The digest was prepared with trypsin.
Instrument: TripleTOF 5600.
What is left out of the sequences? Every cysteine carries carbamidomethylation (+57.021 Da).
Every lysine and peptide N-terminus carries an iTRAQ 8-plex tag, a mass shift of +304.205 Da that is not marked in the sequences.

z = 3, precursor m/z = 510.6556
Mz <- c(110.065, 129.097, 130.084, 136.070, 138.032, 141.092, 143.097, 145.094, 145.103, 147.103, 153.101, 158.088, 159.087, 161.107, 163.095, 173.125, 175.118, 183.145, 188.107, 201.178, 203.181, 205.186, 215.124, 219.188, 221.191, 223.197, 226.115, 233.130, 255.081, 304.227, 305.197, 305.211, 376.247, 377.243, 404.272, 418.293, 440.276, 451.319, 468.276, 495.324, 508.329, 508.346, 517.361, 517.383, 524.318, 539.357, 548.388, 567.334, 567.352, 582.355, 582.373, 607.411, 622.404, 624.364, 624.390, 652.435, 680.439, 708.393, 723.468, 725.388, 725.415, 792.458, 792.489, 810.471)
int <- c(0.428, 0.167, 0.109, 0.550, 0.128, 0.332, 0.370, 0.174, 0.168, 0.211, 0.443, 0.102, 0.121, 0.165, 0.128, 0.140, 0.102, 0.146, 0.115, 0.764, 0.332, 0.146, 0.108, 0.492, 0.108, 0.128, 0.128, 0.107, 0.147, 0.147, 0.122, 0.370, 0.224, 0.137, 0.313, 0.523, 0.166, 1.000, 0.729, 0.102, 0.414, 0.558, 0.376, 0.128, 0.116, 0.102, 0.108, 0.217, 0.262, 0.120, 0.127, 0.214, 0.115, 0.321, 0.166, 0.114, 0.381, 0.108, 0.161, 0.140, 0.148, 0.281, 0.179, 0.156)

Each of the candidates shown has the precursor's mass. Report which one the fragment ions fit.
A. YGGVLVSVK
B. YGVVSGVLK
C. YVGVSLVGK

C.

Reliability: 0.99
What each peak is: y5^2 at 404.272, a1 at 440.276, y1 at 451.319, b1 at 468.276, y2 at 508.346, a2 at 539.357, b2 at 567.352, y3 at 607.411, b3 at 624.364, b5-H2O at 792.458, b5 at 810.471